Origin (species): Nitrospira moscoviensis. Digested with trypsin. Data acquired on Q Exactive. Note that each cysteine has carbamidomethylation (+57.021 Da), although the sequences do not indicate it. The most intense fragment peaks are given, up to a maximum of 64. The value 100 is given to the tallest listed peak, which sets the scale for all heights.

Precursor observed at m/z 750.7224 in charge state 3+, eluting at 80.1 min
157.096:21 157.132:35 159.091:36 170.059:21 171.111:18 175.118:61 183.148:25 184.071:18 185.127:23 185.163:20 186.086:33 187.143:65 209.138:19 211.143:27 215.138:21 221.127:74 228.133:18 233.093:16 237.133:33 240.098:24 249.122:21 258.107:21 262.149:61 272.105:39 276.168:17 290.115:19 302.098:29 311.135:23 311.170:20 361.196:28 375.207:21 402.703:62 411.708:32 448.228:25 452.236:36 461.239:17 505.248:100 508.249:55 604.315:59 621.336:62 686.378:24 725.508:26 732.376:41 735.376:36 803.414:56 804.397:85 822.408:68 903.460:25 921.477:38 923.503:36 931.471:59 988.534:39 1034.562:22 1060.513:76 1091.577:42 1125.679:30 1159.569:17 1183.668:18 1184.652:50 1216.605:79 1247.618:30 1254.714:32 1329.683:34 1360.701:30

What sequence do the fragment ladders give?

At charge 3+, a precursor m/z of 750.7224 gives a neutral mass of 2249.145 Da.

y series, C-terminal residue first, counted from water plus a proton (19.018):
y1 175.118: +156.100 = R
y2 361.196: +186.078 = W
y3 448.228: +87.032 = S
y4 505.248: +57.020 = G
y5 604.315: +99.067 = V
y6 732.376: +128.061 = Q
y7 803.414: +71.038 = A
y8 931.471: +128.057 = Q
y9 1060.513: +129.042 = E
y10 1159.569: +99.056 = V
y11 1216.605: +57.036 = G
y12 1329.683: +113.078 = L/I
Subtract the last y ion from the whole peptide (MH+): 920.47 = an unassigned stretch

The b ladder begins at 1.007 (a proton) and is read from the N-terminus:
b2 237.133: +236.126 = a gap that could be H + V
b 508.249: +271.116 = a gap that could be D + R
b 621.336: +113.087 = L/I
b 735.376: +114.040 = N
b 822.408: +87.032 = S
b 921.477: +99.069 = V
b 1034.562: +113.085 = L/I
b 1091.577: +57.015 = G

That gives [236.126][271.116]LNSVLGVEQAQVGSWR; these steps do not settle the rest. L = Leu or Ile.

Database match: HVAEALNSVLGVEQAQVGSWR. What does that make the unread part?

HV weighs 236.127, for the gap of 236.126.
AEA weighs 271.117, for the gap of 271.116.
Its calculated mass is 2249.155 Da, and the precursor gives 2249.145.

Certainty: 99%
Ion assignments: 157.096 (internal GV); 157.132 (internal AL-CO); 159.091 (immonium W); 171.111 (internal VA); 175.118 (y1); 185.127 (internal AL); 209.138 (a2); 228.133 (internal LN); 237.133 (b2); 240.098 (internal EQ-H2O); 258.107 (internal EQ); 311.170 (b6 2+); 361.196 (y2); 402.703 (b8-H2O 2+); 411.708 (b8 2+); 448.228 (y3); 452.236 (b9-H2O 2+); 461.239 (b9 2+); 505.248 (y4); 508.249 (b5); 604.315 (y5); 621.336 (b6); 732.376 (y6); 735.376 (b7); 803.414 (y7); 804.397 (b8-H2O); 822.408 (b8); 903.460 (b9-H2O); 921.477 (b9); 931.471 (y8); 1034.562 (b10); 1060.513 (y9); 1091.577 (b11); 1159.569 (y10); 1216.605 (y11); 1329.683 (y12)